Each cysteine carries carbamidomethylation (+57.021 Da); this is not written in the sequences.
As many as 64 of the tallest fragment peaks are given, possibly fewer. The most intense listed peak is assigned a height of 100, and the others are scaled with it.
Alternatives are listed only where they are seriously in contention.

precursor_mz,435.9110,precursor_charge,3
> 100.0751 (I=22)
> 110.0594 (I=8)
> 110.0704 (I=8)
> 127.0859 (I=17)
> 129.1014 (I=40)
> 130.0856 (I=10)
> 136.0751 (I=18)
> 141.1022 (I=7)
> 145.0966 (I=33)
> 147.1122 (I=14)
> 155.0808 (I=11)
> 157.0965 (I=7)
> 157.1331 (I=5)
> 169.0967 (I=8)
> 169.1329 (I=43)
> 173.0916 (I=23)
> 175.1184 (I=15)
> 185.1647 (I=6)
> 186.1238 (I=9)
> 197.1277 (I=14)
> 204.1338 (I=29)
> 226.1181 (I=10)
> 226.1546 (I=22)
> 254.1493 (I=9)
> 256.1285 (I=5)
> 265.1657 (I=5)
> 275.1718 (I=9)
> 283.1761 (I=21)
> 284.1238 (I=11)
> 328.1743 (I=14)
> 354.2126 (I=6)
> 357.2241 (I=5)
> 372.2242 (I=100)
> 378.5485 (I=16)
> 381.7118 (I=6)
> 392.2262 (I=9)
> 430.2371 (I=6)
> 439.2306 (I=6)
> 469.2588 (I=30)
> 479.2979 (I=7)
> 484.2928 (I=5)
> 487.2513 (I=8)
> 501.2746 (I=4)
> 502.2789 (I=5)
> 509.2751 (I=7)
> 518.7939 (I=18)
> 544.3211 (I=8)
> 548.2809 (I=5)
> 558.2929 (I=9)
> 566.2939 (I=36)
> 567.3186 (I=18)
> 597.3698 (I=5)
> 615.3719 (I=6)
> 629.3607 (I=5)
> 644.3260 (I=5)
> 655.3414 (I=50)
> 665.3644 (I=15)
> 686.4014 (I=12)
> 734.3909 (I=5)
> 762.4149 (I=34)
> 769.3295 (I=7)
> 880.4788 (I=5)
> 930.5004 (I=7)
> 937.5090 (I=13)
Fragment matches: 372.2242 is y4, 655.3414 is y7, 169.1329 is internal PV-CO, 129.1014 is y1-H2O, 145.0966 is a2, 469.2588 is y10 2+, 204.1338 is y2, 173.0916 is b2, 226.1546 is internal PK, 283.1761 is internal GPK, 518.7939 is y11 2+, 567.3186 is y12 2+, 378.5485 is y12 3+, 328.1743 is y7 2+, 147.1122 is y1, 197.1277 is internal PV, 937.5090 is y10, 155.0808 is b2-H2O, 284.1238 is internal PAD, 130.0856 is y1-NH3, 226.1181 is internal PAG, 275.1718 is y3, 392.2262 is y8 2+, 254.1493 is internal PVG, 186.1238 is y2-H2O, 558.2929 is y6, 169.0967 is internal PA, 487.2513 is y5, 141.1022 is internal PA-CO, 479.2979 is internal PVGPK, 157.0965 is internal VG, 509.2751 is internal PKPAD, 354.2126 is y4-H2O, 430.2371 is precursor-NH3 3+
Peptide matches:
1. ATPVGPKPADPAGK | 0.99
Chemical formula: C58H96N16O18
Calculated monoisotopic mass: 1304.7089 Da
Precursor error: +1.8 ppm
Explained intensity: 69%
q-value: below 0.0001
Measured neutral mass: 1304.711 Da
Order not shown by the fragments: A1-T2, G5-P6

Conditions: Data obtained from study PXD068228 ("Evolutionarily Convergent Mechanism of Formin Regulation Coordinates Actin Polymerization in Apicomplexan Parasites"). The sample was taken from Toxoplasma gondii ME49. Experimental condition: strain: ME49; extract: in-gel tryptic digest. The peptides result from digestion with trypsin. Instrument = Orbitrap Eclipse.